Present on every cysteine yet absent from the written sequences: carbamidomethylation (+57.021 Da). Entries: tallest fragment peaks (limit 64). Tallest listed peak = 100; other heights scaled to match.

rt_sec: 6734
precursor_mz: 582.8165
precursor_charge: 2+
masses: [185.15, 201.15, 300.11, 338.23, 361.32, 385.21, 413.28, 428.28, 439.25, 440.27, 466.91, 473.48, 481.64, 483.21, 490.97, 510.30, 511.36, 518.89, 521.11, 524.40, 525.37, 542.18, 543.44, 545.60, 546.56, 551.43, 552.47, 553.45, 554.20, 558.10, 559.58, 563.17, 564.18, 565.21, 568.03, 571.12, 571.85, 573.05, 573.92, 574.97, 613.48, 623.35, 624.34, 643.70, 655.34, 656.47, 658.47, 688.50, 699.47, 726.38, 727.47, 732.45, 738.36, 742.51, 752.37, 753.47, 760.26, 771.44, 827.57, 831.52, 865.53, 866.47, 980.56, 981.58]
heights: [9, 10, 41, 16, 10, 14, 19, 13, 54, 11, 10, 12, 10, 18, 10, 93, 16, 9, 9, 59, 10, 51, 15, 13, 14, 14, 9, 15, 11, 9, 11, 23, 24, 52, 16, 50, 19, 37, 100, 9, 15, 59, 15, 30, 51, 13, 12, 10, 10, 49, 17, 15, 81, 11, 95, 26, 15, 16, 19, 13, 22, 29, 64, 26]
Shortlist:
1. ISVLQNAYEK 98%
Modifications: none
Calculated mass: 1163.6186 Da
Matched intensity: 39%
Bonds covered: 6 of 9
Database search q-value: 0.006
Residues whose order the peaks leave open: I1-S2, Y8-K10
Peak identities:
| m/z | ion |
|---|---|
| 201.15 | b2 |
| 300.11 | b3 |
| 385.21 | a4 |
| 413.28 | b4 |
| 439.25 | y3 |
| 440.27 | y3 13C |
| 510.30 | y4 |
| 511.36 | y4 13C |
| 573.92 | precursor-18^2 |
| 624.34 | y5 |
| 655.34 | b6 |
| 656.47 | b6 13C |
| 726.38 | b7 |
| 727.47 | b7 13C |
| 752.37 | y6 |
| 753.47 | y6 13C |
| 865.53 | y7 |

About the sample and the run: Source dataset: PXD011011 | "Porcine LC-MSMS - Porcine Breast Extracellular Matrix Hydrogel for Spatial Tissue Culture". Organism of origin: Sus scrofa domesticus. Breast fatty tissue homogenised, defatted, decellularised with Triton X-100 or CHAPSO plus lipase, lyophilised; ECM proteins extracted with NaCl and urea/thiourea gradient, pooled, dialysed; LC-MS/MS on LTQ Orbitrap Elite. The sample: material: decellularized breast fatty tissue extracellular matrix. Digestion was done with trypsin. MS used: LTQ Orbitrap Elite. Fragments were measured at unit resolution, so match them within 0.5 m/z.